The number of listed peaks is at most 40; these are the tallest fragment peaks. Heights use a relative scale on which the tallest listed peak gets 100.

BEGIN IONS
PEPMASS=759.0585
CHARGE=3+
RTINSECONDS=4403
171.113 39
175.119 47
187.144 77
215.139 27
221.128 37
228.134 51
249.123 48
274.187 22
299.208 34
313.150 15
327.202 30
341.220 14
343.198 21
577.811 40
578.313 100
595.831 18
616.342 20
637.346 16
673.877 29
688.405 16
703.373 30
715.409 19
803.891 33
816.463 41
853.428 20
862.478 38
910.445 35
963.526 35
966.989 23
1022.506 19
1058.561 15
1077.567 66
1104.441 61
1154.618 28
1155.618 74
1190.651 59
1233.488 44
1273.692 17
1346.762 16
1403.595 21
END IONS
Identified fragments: 175.119 = y1+ +R, 688.405 = y6+, 803.891 = y14++, 853.428 = y15++ +V, 910.445 = y16++ +N, 966.989 = y17++ +L, 215.139 = b2+ +TI, 343.198 = b3+ +Q, 1022.506 = y18-NH3++, 187.144 = a2+, 299.208 = int KAV
Candidate sequences: {"TIQLNVCNSEEVEKAVETIR": 0.90}
PTMs: none
Matched intensity: 25%
From protein: D-beta-hydroxybutyrate dehydrogenase, mitochondrial (Bdh1, Q80XN0)
Location: 109-128
Precursor neutral mass: 2274.154 Da
Probable second peptide in the scan: AVGVLNFLEEAAKR, 2+, precursor 758.93. Ions: 171.113 = b2+, 228.134 = b3+, 327.202 = b4+, 703.373 = y6+, 816.463 = y7+, 963.526 = y8+, 1077.567 = y9+, 1190.651 = y10+

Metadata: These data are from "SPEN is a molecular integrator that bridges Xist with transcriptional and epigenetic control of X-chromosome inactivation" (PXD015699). Taxon: Mus musculus. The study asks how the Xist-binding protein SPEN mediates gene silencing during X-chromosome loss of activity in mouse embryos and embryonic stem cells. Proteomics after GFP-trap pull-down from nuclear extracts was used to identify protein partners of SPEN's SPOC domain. Sample conditions: material: nuclear extract; extract: GFP-trap immunoprecipitate. The protease used was trypsin. These are HCD spectra acquired on Q Exactive HF-X.